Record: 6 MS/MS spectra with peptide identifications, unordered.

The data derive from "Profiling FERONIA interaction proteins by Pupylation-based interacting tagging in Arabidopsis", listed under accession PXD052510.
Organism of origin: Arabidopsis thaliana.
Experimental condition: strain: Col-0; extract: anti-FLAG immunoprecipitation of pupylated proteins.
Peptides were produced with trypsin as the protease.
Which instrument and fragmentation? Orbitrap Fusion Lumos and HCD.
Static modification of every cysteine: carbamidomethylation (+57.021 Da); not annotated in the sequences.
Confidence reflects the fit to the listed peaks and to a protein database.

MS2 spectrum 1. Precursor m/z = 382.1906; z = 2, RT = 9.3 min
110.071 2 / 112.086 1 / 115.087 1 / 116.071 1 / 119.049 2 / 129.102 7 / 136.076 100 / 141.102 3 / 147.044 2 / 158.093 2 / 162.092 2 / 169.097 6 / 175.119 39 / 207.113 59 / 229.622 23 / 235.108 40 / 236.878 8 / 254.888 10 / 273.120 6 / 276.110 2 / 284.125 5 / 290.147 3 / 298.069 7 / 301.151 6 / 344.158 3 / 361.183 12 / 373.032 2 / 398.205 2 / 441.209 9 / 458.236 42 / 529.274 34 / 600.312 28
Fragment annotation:
136.076  immonium Y
207.113  a2
458.236  y4
235.108  b2
175.119  y1
529.274  y5
600.312  y6
229.622  y4 2+
361.183  y3
441.209  y4-NH3
169.097  int. AP
273.120  y2-NH3
284.125  int. PAD
141.102  int. AP-CO
344.158  y3-NH3
290.147  y2
158.093  y1-NH3
112.086  immonium R-NH3
Match: YAAPADR
Conf.: 0.99
Mods: none
Precursor error: +0.8 ppm
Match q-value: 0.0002

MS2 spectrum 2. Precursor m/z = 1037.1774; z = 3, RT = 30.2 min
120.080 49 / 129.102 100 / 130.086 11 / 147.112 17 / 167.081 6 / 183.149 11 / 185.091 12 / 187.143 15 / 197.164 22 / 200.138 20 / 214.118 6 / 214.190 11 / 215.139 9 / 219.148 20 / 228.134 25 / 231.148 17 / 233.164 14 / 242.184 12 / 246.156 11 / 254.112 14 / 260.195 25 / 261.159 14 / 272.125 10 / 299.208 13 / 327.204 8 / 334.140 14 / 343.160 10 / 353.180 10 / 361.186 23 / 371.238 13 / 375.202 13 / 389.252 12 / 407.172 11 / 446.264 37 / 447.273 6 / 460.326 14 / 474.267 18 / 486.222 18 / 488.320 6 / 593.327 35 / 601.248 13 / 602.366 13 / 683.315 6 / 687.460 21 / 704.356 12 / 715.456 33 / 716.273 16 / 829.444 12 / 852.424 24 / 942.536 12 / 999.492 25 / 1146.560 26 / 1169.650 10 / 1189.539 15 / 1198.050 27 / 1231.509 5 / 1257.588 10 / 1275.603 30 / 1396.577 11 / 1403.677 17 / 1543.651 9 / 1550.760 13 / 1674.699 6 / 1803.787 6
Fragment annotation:
129.102  y1-H2O
120.080  immonium F
446.264  y4
593.327  y5
715.456  b7
1275.603  y10
1198.050  y20 2+
1146.560  y9
260.195  y2
228.134  int. GGI
999.492  y8
852.424  y7
361.186  int. FVGG
1403.677  y11
147.112  y1
1189.539  y20-NH3 2+
254.112  int. PSS-H2O
261.159  int. IF
334.140  int. FGE
460.326  a4
233.164  int. IF-CO
371.238  b3-H2O
602.366  b6
1550.760  y12
601.248  int. PSSVDD
242.184  b2
389.252  b3
185.091  int. PS
704.356  y6-NH3
407.172  int. FMQ
214.190  a2
130.086  y1-NH3
272.125  int. PSS
1257.588  y10-H2O
167.081  int. PS-H2O
214.118  int. VGG
488.320  b4
Match: KIFVGGIPSSVDDDEFKEFFMQFGELK
Conf.: 0.99
Mods: none
Precursor error: -1.6 ppm
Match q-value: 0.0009

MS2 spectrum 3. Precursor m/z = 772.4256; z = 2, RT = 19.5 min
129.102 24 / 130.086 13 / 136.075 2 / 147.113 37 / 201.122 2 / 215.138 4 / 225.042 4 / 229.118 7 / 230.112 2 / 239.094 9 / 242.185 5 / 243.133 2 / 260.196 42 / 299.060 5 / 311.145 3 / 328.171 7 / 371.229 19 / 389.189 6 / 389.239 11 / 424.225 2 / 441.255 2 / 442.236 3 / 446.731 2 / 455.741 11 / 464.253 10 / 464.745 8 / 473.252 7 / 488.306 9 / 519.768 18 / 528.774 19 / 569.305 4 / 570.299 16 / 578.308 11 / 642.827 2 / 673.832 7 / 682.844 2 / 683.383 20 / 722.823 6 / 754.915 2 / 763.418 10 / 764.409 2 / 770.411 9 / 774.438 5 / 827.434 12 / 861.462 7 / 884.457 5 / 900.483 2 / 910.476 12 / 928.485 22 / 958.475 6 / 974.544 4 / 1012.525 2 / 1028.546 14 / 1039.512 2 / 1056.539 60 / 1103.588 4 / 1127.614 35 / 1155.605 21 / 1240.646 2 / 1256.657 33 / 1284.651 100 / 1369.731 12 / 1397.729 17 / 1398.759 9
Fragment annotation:
1284.651  b12
1056.539  b10
260.196  y2
147.113  y1
1127.614  a11
1256.657  a12
129.102  y1-H2O
928.485  b9
1155.605  b11
683.383  b6
371.229  y3-H2O
528.774  b10 2+
519.768  b10-H2O 2+
1397.729  b13
570.299  b5
1028.546  a10
130.086  y1-NH3
910.476  b9-H2O
827.434  b8
1369.731  a13
389.239  y3
455.741  b9-H2O 2+
578.308  b11 2+
763.418  p-H2O 2+
488.306  y4
770.411  b7
464.745  b9 2+
229.118  int. VE
861.462  y8
328.171  b3
242.185  y2-H2O
774.438  y7
215.138  int. IE-CO
974.544  y9
569.305  b11-H2O 2+
1103.588  y10
311.145  b3-NH3
201.122  int. LS
441.255  b4
424.225  b4-NH3
642.827  b12 2+
900.483  a9
230.112  int. TQ
243.133  int. IE
1039.512  b10-NH3
Match: GNRIELSGTQVEIK
Conf.: 0.99
Mods: none
Precursor error: +0.0 ppm
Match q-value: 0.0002

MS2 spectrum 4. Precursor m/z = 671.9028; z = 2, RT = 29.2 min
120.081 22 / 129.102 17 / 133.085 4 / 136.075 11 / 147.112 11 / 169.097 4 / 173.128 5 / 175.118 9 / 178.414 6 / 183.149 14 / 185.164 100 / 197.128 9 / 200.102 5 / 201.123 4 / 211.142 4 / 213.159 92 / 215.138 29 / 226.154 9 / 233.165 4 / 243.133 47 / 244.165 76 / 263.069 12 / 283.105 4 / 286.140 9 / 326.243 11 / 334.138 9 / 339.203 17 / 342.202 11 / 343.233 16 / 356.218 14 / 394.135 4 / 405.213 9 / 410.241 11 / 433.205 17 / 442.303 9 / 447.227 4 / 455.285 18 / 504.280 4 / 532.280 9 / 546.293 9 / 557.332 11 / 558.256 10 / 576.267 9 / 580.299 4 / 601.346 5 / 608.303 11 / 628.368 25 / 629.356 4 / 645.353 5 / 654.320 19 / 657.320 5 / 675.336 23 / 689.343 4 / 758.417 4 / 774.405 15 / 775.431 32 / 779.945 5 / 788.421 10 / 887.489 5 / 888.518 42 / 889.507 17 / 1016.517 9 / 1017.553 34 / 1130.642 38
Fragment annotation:
185.164  a2
213.159  b2
244.165  y2
243.133  int. IE
888.518  y8
1130.642  y10
1017.553  y9
775.431  y7
215.138  int. IE-CO
628.368  y6
120.081  immonium F
455.285  b4
129.102  y1-H2O
433.205  int. FADV
343.233  y3
356.218  int. IEL
147.112  y1
326.243  b3
342.202  int. VIE
557.332  y5
334.138  int. FAD
286.140  int. ADV
197.128  int. VP
226.154  y2-H2O
442.303  y4
Match: IVIELFADVVPK
Conf.: 0.99
Mods: none
Precursor error: +0.2 ppm
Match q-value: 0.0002

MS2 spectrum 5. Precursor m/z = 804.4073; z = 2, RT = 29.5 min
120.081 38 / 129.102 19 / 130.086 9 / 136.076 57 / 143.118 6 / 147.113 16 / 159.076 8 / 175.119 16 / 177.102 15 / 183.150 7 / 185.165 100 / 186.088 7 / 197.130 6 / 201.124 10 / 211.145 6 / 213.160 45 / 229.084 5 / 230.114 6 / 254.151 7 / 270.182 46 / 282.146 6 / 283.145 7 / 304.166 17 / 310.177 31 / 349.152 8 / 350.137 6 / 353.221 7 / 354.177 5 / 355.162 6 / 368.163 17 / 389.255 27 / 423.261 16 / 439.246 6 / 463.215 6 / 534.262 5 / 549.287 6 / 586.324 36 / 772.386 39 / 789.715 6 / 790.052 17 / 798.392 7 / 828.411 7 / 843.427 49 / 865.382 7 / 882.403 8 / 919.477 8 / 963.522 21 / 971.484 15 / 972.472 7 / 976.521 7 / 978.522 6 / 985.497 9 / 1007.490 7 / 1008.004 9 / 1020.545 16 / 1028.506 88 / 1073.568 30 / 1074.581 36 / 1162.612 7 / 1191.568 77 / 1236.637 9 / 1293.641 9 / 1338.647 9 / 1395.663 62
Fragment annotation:
185.165  a2
1028.506  y9
1191.568  y10
1395.663  y12
136.076  immonium Y
843.427  y7
270.182  b3
213.160  b2
772.386  y6
120.081  immonium F
586.324  y4
310.177  y2
129.102  y1-H2O
304.166  int. VGF
368.163  int. GFY
147.113  y1
423.261  y3
971.484  y8
1338.647  y11
130.086  y1-NH3
349.152  int. YGQ
186.088  int. GQ
350.137  int. GEY
Match: IVGFYGQAGEYLYK
Conf.: 0.99
Mods: none
Precursor error: -1.9 ppm
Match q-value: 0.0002

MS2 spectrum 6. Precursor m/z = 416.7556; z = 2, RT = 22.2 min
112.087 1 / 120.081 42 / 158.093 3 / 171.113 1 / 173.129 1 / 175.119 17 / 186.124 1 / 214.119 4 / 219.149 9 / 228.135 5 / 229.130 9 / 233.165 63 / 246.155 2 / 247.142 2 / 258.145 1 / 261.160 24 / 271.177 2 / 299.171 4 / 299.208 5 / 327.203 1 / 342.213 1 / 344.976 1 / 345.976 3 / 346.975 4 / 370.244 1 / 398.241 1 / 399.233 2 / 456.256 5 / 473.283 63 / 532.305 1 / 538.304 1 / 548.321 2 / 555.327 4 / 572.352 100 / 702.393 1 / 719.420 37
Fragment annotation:
572.352  y6
473.283  y5
233.165  a2
120.081  immonium F
719.420  y7
261.160  b2
175.119  y1
229.130  y2-NH3
219.149  int. FV-CO
228.135  int. GGL
456.256  b5-H2O
299.171  int. GGLA
214.119  int. VGG
555.327  y6-NH3
158.093  y1-NH3
246.155  y2
247.142  int. FV
327.203  int. VGGL
171.113  int. GL
702.393  y7-NH3
112.087  immonium R-NH3
Match: IFVGGLAR
Conf.: 0.99
Mods: none
Precursor error: -0.0 ppm
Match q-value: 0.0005